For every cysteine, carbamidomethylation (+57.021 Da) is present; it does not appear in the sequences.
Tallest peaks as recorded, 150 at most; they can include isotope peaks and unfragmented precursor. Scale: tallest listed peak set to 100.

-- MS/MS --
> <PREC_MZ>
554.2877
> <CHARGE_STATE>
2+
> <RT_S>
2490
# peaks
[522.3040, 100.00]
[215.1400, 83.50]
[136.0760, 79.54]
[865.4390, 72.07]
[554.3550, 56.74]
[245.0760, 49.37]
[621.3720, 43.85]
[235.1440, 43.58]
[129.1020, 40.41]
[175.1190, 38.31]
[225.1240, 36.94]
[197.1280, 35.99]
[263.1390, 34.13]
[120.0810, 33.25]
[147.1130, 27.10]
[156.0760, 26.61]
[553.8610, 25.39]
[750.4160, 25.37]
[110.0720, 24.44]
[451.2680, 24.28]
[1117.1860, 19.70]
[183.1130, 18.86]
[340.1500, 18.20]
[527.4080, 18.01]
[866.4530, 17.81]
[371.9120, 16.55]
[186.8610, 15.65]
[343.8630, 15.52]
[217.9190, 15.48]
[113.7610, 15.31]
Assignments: 175.1190 y1+, 451.2680 y3+, 522.3040 y4+, 621.3720 y5+, 750.4160 y6+, 865.4390 y7+, 225.1240 b2-H2O+, 340.1500 b3-H2O+, 215.1400 a2+, 245.0760 internal-DE, 136.0760 imm(Y)
Possible peptides: {"ELDEVAYLR": 0.99}
Intensity explained: 53%
Cleavages seen: 6 of 8
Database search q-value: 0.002
Species: Mycobacterium tuberculosis
Neutral mass: 1106.561 Da
Stretches of unproven order: E1-L2, Y7-L8

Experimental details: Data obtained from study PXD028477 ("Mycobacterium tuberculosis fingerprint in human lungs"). Organisms in this study: Homo sapiens and Mycobacterium tuberculosis H37Rv. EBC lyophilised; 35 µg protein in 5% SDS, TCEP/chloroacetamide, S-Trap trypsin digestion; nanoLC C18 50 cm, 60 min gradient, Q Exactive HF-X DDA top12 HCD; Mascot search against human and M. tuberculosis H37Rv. Recorded for this sample: material: exhaled breath condensate; extract: total protein, trypsin digest. Digestion enzyme: trypsin. Tandem mass spectra were obtained on Q Exactive HF-X.